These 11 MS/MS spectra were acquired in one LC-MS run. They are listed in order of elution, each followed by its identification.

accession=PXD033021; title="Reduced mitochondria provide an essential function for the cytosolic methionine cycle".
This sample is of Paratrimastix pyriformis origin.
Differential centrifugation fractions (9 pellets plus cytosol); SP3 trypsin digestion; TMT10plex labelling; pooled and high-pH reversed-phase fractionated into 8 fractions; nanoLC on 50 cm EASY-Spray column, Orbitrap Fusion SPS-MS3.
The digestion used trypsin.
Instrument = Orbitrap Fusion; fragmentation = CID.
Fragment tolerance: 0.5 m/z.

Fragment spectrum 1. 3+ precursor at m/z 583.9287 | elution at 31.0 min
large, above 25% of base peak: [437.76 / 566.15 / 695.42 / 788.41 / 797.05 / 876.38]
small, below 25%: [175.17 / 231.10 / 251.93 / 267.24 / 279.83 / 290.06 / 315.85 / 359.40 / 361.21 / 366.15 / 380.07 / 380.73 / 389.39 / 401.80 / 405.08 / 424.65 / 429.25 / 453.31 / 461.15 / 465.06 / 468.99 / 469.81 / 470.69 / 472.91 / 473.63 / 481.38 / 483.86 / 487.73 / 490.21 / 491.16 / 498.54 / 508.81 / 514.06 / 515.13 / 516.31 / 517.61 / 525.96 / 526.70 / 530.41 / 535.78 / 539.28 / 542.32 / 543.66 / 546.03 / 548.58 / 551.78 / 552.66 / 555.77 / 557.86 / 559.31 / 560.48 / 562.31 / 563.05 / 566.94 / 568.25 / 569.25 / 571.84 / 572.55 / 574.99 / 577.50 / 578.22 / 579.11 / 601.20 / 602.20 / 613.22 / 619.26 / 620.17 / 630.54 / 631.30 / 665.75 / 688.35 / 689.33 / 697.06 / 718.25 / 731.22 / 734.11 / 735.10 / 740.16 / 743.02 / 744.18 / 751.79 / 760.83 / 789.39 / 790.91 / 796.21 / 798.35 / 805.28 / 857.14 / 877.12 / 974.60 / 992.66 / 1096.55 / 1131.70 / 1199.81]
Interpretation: [TMT6plex]-ERDEDAADEEADR [almost certain]
Fragment assignments:
  175.17 y(1)
  290.06 y(2)
  315.85 b(3)^2+
  361.21 y(3)
  380.07 b(4)^2+
  437.76 b(5)^2+
  490.21 y(4)
  491.16 y(4) 13C
  551.78 y(10)-H2O^2+
  566.15 b(8)^2+
  578.22 precursor-H2O^3+
  619.26 y(5)
  620.17 y(5) 13C
  630.54 b(3) or b(9)^2+
  695.42 b(10)^2+
  734.11 y(6)
  788.41 b(12)^2+
  805.28 y(7)
  876.38 y(8)

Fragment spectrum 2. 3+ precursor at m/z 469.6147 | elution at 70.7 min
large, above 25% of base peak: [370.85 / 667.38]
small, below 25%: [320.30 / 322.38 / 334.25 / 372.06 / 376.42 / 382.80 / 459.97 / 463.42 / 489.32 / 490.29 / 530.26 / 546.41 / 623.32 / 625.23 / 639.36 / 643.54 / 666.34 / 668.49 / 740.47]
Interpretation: [TMT6plex]-WGGHPPGLK[TMT6plex] [almost certain]
Fragment assignments:
  322.38 y(4)^2+
  334.25 b(4)^2+
  370.85 y(5)^2+
  376.42 y(1)
  382.80 b(5)^2+
  530.26 b(3)
  546.41 y(3)
  643.54 y(4)
  667.38 b(4)
  668.49 b(4) 13C
  740.47 y(5)

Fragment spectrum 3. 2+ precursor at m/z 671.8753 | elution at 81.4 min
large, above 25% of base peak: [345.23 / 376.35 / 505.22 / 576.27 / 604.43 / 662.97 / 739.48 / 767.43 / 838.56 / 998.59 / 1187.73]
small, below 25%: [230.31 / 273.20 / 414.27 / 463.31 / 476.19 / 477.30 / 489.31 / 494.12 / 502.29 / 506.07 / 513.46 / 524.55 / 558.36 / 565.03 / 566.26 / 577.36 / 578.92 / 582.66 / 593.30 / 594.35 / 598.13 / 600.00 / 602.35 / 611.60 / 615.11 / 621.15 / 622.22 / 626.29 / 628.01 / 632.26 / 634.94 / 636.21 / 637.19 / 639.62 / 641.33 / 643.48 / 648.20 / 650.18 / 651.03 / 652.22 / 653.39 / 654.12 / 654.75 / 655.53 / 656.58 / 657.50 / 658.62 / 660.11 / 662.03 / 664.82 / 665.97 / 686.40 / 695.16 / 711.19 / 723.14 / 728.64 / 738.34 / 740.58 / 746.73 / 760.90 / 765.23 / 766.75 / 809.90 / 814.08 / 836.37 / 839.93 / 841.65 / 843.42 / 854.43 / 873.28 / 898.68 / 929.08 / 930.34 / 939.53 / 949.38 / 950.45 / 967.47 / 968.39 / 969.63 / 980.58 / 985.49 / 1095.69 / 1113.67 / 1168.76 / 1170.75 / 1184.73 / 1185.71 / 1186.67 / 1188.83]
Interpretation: [TMT6plex]-DC[Carbamidomethyl]VYSLK[TMT6plex] [almost certain]
Fragment assignments:
  345.23 b(1)
  376.35 y(1)
  477.30 a(2)
  489.31 y(2)
  505.22 b(2)
  506.07 b(2) 13C
  576.27 a(3)
  604.43 b(3)
  662.97 precursor-H2O^2+
  739.48 y(4)
  740.58 y(4) 13C
  767.43 b(4)
  836.37 b(5)-H2O
  838.56 y(5)
  854.43 b(5)
  939.53 a(6)
  967.47 b(6)
  968.39 b(6) 13C
  980.58 y(6)-H2O
  998.59 y(6)

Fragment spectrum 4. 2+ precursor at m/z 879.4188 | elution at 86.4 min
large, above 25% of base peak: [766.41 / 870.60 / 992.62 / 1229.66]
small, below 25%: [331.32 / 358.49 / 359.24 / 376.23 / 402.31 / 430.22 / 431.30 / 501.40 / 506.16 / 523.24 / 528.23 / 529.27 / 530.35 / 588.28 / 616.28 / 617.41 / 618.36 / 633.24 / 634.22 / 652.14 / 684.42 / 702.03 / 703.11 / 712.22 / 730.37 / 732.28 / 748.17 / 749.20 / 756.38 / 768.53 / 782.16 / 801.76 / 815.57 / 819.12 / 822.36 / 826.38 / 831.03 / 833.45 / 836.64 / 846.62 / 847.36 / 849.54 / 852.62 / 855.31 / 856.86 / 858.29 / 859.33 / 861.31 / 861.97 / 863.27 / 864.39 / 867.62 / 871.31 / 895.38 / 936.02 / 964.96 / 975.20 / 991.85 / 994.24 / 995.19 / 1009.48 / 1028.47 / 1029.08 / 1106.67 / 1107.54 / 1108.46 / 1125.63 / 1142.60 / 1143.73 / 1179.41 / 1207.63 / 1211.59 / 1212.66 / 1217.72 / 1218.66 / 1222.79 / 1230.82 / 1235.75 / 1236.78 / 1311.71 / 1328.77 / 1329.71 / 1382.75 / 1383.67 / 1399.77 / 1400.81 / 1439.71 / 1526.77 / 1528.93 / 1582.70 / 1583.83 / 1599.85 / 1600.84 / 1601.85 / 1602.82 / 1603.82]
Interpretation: [TMT6plex]-EAVSNFDNEFGSGR [almost certain]
Fragment assignments:
  331.32 a(1)
  359.24 b(1)
  376.23 y(4)
  402.31 a(2)
  430.22 b(2)
  431.30 b(2) 13C
  501.40 a(3)
  523.24 y(5)
  529.27 b(3)
  530.35 b(3) 13C
  616.28 b(4)
  617.41 b(4) 13C
  730.37 b(5)
  766.41 y(7)
  849.54 a(6)
  864.39 y(8)-NH3
  870.60 precursor-H2O^2+
  992.62 b(7)
  1028.47 y(9)
  1106.67 b(8)
  1107.54 b(8) 13C
  1125.63 y(10)-NH3
  1142.60 y(10)
  1143.73 y(10) 13C
  1211.59 y(11)-H2O
  1212.66 y(11)-NH3
  1229.66 y(11)
  1230.82 y(11) 13C
  1235.75 b(9)
  1236.78 b(9) 13C
  1328.77 y(12)
  1329.71 y(12) 13C
  1382.75 b(10)
  1383.67 b(10) 13C
  1399.77 y(13)
  1400.81 y(13) 13C
  1439.71 b(11)
  1583.83 b(13)

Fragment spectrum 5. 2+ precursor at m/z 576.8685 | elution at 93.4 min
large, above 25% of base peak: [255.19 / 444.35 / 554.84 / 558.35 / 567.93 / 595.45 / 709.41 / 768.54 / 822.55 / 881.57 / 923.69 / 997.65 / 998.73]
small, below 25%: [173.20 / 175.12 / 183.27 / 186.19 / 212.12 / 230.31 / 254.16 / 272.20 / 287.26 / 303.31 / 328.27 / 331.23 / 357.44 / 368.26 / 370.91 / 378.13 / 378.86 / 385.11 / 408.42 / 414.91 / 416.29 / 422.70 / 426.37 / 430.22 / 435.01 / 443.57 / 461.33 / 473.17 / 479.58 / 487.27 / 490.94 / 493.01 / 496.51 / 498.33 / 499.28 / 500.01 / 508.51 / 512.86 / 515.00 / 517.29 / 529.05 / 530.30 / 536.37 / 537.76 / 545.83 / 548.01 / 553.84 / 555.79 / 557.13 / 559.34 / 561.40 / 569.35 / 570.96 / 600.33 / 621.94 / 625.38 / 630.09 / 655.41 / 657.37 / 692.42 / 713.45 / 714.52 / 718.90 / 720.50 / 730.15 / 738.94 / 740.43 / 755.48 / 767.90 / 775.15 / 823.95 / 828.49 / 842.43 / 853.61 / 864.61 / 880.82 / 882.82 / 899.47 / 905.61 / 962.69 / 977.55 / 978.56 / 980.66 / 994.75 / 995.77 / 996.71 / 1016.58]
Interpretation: [TMT6plex]-TLNPLLPR [almost certain]
Fragment assignments:
  175.12 y(1)
  254.16 y(2)-H2O
  255.19 y(2)-NH3
  272.20 y(2)
  303.31 a(1)
  331.23 b(1)
  368.26 y(3)-NH3
  416.29 a(2)
  426.37 b(2)-H2O
  444.35 b(2)
  498.33 y(4)
  530.30 a(3)
  558.35 b(3)
  559.34 b(3) 13C
  567.93 precursor-H2O^2+
  595.45 y(5)
  655.41 b(4)
  692.42 y(6)-NH3
  709.41 y(6)
  768.54 b(5)
  822.55 y(7)
  853.61 a(6)
  864.61 b(6)-NH3
  881.57 b(6)
  978.56 b(7)

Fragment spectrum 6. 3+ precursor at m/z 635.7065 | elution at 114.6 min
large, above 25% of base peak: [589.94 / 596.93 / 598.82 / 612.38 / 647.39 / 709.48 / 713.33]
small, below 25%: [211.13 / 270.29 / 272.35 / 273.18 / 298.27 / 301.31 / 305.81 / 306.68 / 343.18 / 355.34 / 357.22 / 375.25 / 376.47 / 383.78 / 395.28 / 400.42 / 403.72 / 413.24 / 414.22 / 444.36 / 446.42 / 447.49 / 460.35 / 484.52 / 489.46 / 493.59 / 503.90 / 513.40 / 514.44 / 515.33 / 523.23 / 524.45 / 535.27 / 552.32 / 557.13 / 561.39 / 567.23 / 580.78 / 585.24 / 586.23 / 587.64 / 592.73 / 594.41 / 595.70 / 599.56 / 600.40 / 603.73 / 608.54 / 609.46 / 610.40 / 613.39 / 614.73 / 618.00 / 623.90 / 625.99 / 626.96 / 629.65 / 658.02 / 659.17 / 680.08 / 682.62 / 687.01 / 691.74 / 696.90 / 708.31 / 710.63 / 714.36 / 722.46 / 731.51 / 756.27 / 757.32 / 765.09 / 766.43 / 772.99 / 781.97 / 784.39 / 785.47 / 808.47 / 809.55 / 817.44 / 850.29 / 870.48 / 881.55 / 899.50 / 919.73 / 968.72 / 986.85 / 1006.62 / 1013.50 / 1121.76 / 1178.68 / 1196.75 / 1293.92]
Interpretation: [TMT6plex]-AIVPVPLSDATPATAPR [almost certain]
Fragment assignments:
  272.35 y(2)
  343.18 y(3)
  403.72 b(6)^2+
  444.36 y(4)
  460.35 b(7)^2+
  503.90 b(8)^2+
  513.40 b(3)
  514.44 b(3) 13C
  515.33 y(5)
  561.39 b(9)^2+
  589.94 y(12)-H2O^2+
  594.41 y(6)-H2O
  596.93 b(10)^2+
  598.82 y(12)^2+
  612.38 y(6)
  613.39 y(6) 13C
  647.39 b(11)^2+
  709.48 b(5)
  710.63 b(5) 13C
  713.33 y(7)
  714.36 y(7) 13C
  731.51 b(13)^2+
  781.97 b(14)^2+
  784.39 y(8)
  785.47 y(8) 13C
  808.47 b(15)-H2O^2+
  899.50 y(9)
  919.73 b(7)
  1121.76 b(9)
  1196.75 y(12)
  1293.92 b(11)

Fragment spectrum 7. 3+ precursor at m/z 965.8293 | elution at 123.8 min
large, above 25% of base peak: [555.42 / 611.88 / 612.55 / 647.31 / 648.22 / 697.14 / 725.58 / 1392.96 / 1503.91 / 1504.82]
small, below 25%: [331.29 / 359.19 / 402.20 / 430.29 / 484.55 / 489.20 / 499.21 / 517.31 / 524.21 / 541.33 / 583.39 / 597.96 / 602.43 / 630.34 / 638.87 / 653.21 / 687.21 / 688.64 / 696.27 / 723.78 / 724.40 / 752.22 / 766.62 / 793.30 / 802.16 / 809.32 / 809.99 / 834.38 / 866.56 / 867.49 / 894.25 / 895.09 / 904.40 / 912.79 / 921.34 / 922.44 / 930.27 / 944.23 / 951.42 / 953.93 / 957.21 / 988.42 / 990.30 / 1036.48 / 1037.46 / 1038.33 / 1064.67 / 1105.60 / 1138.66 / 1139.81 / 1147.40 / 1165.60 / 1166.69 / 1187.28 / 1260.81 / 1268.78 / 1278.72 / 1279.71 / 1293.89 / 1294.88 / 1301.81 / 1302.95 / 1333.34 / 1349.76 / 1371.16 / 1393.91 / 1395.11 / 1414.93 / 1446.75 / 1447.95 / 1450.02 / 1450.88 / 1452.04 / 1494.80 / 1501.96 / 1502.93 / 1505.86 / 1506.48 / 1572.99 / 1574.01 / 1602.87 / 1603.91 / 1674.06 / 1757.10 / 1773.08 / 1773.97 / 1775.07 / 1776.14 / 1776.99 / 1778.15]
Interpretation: [TMT6plex]-K[TMT6plex]YNMNLAVGPALEDSFYYEGR [almost certain]
Fragment assignments:
  524.21 y(4)
  555.42 b(5)^2+
  583.39 y(9)^2+
  611.88 b(6)^2+
  647.31 b(7)^2+
  697.14 b(8)^2+
  723.78 y(12)^2+
  725.58 b(9)^2+
  802.16 y(14)^2+
  834.38 y(6)
  894.25 y(16)^2+
  904.40 y(7)-NH3
  921.34 y(7)
  951.42 y(17)^2+
  988.42 b(14)^2+
  1036.48 y(8)
  1064.67 y(19)-H2O^2+
  1165.60 y(9)
  1166.69 y(9) 13C
  1278.72 y(10)
  1279.71 y(10) 13C
  1293.89 b(7)
  1294.88 b(7) 13C
  1349.76 y(11)
  1392.96 b(8)
  1393.91 b(8) 13C
  1446.75 y(12)
  1450.02 b(9)
  1450.88 b(9) 13C
  1503.91 y(13)
  1504.82 y(13) 13C
  1602.87 y(14)
  1603.91 y(14) 13C
  1674.06 y(15)

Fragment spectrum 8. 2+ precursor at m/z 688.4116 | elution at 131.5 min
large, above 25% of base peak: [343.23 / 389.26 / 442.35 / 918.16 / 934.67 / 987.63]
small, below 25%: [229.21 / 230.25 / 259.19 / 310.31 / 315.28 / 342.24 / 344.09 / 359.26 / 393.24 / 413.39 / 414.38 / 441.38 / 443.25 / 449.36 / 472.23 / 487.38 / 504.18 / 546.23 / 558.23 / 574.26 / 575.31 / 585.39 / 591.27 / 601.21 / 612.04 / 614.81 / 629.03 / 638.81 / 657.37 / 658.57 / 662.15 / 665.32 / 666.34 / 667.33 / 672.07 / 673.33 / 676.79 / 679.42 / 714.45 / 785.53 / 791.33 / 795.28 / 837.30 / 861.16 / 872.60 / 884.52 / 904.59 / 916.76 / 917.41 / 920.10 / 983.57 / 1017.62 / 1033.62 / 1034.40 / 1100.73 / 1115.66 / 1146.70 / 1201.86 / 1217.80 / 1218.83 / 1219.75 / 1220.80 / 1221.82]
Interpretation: [TMT6plex]-ELLEAVVFAR [highly likely]
Fragment assignments:
  229.21 y(2)-NH3
  359.26 b(1)
  574.26 y(5)-NH3
  585.39 b(3)
  591.27 y(5)
  679.42 precursor-H2O^2+
  714.45 b(4)
  785.53 b(5)
  791.33 y(7)
  884.52 b(6)
  904.59 y(8)
  983.57 b(7)
  1201.86 b(9)

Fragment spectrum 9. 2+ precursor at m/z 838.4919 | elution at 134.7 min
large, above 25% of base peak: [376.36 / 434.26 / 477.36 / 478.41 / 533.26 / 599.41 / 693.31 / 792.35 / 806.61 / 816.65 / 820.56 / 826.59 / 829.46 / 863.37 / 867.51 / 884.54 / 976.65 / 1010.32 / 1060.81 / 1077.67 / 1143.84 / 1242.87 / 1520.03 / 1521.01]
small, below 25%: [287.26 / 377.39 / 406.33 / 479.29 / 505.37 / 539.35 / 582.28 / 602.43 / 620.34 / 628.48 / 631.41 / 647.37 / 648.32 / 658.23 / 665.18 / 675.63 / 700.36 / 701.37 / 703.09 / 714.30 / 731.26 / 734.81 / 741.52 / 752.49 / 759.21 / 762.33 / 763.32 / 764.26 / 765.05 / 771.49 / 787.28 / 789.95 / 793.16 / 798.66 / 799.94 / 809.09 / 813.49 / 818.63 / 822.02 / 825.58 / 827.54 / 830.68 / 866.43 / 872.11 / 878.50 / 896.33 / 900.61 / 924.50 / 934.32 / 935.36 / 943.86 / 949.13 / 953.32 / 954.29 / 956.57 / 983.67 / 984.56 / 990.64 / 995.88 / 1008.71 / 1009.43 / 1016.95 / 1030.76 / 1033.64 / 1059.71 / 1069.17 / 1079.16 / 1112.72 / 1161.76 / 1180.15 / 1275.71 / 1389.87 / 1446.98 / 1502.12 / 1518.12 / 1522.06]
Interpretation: [TMT6plex]-GFVC[Carbamidomethyl]VALTPTILR [almost certain]
Fragment assignments:
  287.26 b(1)
  406.33 a(2)
  434.26 b(2)
  505.37 a(3)
  533.26 b(3)
  582.28 y(5)-NH3
  599.41 y(5)
  693.31 b(4)
  700.36 y(6)
  701.37 y(6) 13C
  792.35 b(5)
  793.16 b(5) 13C
  813.49 y(7)
  829.46 precursor-H2O^2+
  863.37 b(6)
  867.51 y(8)-NH3
  884.54 y(8)
  976.65 b(7)
  983.67 y(9)
  984.56 y(9) 13C
  1059.71 b(8)-H2O
  1077.67 b(8)
  1143.84 y(10)
  1242.87 y(11)
  1275.71 b(10)
  1389.87 y(12)

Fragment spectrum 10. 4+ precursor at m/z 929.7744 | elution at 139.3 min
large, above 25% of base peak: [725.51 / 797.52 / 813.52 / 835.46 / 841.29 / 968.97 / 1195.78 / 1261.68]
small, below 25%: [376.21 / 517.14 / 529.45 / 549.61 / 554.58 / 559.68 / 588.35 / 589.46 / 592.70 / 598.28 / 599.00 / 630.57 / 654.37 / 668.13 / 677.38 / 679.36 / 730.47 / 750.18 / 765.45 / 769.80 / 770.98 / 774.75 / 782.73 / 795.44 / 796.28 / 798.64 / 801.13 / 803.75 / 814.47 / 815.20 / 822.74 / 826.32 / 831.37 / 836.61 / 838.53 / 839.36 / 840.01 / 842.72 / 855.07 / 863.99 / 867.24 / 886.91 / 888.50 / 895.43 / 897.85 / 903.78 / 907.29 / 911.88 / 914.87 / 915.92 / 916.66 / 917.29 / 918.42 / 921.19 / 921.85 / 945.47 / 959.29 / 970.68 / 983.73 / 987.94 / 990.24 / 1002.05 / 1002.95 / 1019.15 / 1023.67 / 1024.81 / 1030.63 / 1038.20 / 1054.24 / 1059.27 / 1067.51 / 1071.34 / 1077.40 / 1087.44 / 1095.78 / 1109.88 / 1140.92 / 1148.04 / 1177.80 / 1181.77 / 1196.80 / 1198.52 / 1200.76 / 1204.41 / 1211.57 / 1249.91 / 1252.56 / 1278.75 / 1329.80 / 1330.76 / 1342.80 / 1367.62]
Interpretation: [TMT6plex]-K[TMT6plex]VAHAC[Carbamidomethyl]LNPGGIVILGDFSIPDGLPQAQLTR [almost certain]
Fragment assignments:
  588.35 y(5)
  598.28 y(11)^2+
  725.51 b(9)^2+ or b(17)^3+
  774.75 b(18)^3+
  803.75 b(19)^3+
  813.52 y(7)
  814.47 y(7) 13C
  841.29 b(20)^3+
  888.50 b(13)^2+
  968.97 b(24)^3+
  1195.78 y(11)
  1196.80 y(11) 13C
  1261.68 b(20)^2+

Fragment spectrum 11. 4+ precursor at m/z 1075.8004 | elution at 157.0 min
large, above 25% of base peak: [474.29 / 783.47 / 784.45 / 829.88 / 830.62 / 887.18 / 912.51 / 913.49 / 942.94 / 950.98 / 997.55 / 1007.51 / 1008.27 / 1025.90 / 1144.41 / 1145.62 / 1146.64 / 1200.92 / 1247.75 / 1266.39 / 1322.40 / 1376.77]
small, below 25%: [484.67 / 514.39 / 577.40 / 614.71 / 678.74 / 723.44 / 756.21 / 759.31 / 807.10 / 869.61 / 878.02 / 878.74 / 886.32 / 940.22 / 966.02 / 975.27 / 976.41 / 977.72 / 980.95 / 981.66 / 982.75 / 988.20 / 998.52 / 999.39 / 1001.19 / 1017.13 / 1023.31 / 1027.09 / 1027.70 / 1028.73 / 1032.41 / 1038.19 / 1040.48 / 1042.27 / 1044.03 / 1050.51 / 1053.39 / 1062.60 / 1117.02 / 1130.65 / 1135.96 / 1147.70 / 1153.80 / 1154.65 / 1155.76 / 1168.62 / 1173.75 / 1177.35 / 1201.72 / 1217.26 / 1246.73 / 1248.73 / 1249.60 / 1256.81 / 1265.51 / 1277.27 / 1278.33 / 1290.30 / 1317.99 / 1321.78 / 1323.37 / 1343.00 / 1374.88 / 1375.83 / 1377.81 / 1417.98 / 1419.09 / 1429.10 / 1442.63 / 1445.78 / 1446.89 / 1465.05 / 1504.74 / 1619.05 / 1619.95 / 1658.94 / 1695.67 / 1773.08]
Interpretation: [TMT6plex]-NAASDASEGITQANVIELQPNTEDGGATYQIEPLVSLVR [highly likely]
Fragment assignments:
  474.29 y(4)
  577.40 y(10)^2+
  759.31 b(6)
  783.47 y(7)
  784.45 y(7) 13C
  829.88 b(15)^2+
  912.51 y(8)
  913.49 y(8) 13C
  950.98 b(17)^2+
  1007.51 b(18)^2+
  1032.41 b(9)
  1144.41 y(21)^2+
  1145.62 b(10)
  1146.64 b(10) 13C
  1153.80 y(10)
  1177.35 b(21)^2+
  1200.92 y(22)^2+
  1321.78 y(24)^2+
  1445.78 b(13)
  1446.89 b(13) 13C